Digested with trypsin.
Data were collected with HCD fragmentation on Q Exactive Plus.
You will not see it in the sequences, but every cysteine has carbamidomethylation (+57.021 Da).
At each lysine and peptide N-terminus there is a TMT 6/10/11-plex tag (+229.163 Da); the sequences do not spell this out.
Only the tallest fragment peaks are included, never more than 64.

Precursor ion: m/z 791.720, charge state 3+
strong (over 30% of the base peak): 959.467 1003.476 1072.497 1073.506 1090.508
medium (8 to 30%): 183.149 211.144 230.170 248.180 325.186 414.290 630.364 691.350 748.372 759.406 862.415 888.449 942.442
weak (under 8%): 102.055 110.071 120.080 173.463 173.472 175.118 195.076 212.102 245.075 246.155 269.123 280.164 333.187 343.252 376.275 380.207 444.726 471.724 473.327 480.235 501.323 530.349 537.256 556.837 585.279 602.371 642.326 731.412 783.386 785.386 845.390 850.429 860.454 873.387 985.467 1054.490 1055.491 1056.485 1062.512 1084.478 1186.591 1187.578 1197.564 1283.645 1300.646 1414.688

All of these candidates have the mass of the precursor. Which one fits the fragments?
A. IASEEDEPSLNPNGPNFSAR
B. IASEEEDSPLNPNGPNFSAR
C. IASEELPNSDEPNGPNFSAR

B - IASEEEDSPLNPNGPNFSAR. b and y ions with a match: 20 for A, 23 for B and 14 for C.

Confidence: confident
Marked peaks:
imm. E	102.055
imm. F	120.080
y1	175.118
int(PL-CO)	183.149
int(PL)	211.144
int(NP)	212.102
cleaved tag	230.170
int(ED)	245.075
y2	246.155
int(PNG)	269.123
int(PLN)	325.186
y3	333.187
b1	343.252
b2	414.290
y9-NH3²⁺	471.724
a3	473.327
y9²⁺	480.235
b3	501.323
y10²⁺	537.256
a4	602.371
b4	630.364
y12²⁺	642.326
y6	691.350
a5	731.412
y7	748.372
b5	759.406
y8-NH3	845.390
a6	860.454
y8	862.415
b6	888.449
y9-NH3	942.442
y9	959.467
b7-H2O	985.467
b7	1003.476
y10-H2O	1055.491
y10-NH3	1056.485
a8	1062.512
b8-H2O	1072.497
y10	1073.506
b8	1090.508
y11	1186.591
y12	1283.645
b10	1300.646
b11	1414.688